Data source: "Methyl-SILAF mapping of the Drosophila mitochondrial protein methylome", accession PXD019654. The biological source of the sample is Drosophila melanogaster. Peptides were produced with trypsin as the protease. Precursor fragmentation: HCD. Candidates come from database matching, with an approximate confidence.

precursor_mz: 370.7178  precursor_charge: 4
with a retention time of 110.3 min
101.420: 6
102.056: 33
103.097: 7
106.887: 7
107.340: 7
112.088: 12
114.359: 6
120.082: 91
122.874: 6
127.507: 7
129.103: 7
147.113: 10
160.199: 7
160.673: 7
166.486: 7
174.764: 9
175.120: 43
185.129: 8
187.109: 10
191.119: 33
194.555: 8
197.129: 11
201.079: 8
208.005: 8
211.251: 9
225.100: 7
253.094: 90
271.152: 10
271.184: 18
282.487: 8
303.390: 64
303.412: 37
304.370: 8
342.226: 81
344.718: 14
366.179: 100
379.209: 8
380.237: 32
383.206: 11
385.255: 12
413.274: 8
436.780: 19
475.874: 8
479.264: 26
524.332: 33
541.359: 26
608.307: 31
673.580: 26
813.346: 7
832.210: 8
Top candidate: DHIIEIAFPLRR (very high)
PTMs: none
Mass error: +4.3 ppm
Explained intensity: 55%
Bonds covered: 8 of 11
Cleavage: one end was not made by the enzyme
Order taken from the database: D1-H2, P9-R11
Marked peaks: 102.056 immonium E | 112.088 immonium R-NH3 | 120.082 immonium F | 175.120 y1 | 185.129 IA internal | 225.100 a2 | 253.094 b2 | 271.184 y4^2 | 344.718 y5^2 | 366.179 b3 | 380.237 y6^2 | 436.780 y7^2 | 479.264 b4 | 524.332 y4-NH3 | 541.359 y4 | 608.307 b5